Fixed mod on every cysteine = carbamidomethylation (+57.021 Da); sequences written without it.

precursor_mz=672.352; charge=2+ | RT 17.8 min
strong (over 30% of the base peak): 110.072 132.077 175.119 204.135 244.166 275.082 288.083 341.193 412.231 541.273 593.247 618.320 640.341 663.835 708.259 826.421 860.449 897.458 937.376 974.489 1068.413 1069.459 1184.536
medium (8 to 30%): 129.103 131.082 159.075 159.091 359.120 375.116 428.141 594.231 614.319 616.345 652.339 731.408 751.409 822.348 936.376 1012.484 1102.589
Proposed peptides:
  [+26.0157]-NTKNEISELNR, likely, 70%
Fragment annotation: y(1) (175.119), y(5) (618.320), precursor-NH3 2+ (663.835), y(6) (731.408), y(7) (860.449), y(8) (974.489), y(9) (1102.589)

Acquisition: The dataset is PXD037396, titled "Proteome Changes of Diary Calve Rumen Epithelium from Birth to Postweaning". Sample: Bos taurus. Conditions of this sample: strain: Holstein; material: rumen epithelium. The proteins were cleaved with trypsin. Run on Q Exactive HF, fragmented with HCD.